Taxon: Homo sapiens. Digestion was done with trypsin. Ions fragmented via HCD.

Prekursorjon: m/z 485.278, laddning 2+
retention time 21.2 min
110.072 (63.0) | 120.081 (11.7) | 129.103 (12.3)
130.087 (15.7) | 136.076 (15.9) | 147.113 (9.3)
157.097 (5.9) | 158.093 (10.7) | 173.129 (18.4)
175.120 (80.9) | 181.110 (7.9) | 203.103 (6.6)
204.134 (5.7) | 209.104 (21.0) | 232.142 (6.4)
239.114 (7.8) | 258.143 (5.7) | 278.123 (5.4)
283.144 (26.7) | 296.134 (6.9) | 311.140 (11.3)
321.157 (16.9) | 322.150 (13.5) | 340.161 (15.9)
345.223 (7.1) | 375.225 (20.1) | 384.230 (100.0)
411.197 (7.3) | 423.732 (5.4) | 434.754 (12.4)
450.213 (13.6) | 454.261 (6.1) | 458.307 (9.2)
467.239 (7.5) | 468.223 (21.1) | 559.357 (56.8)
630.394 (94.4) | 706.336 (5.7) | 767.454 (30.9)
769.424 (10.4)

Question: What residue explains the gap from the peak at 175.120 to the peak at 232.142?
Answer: That is a gap of 57.022, so it matches glycine (G) (residue mass 57.021).

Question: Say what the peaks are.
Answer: 175.120 -> y1 +R; 232.142 -> y2 +G; 345.223 -> y3 +L; 458.307 -> y4 +L; 559.357 -> y5 +T; 630.394 -> y6 +A; 767.454 -> y7 +H; 384.230 -> y7^2; 434.754 -> y8^2 +T; 203.103 -> b2 +TT; 340.161 -> b3 +H; 411.197 -> b4 +A; 158.093 -> y1-17; 375.225 -> y7-18^2; 322.150 -> b3-18; 181.110 -> int. HA-28; 209.104 -> int. HA; 239.114 -> int. TH; 110.072 -> Imm-H

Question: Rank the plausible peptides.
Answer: TTHATLLGR - 99%

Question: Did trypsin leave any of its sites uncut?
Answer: No.

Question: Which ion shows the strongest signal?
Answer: For m/z 384.230, the assignment is y7^2: the last 7 residues (HATLLGR), charge 2+.

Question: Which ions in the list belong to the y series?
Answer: y1, y2, y3, y4, y5, y6, y7 and y8.

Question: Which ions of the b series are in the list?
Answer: b2, b3 and b4.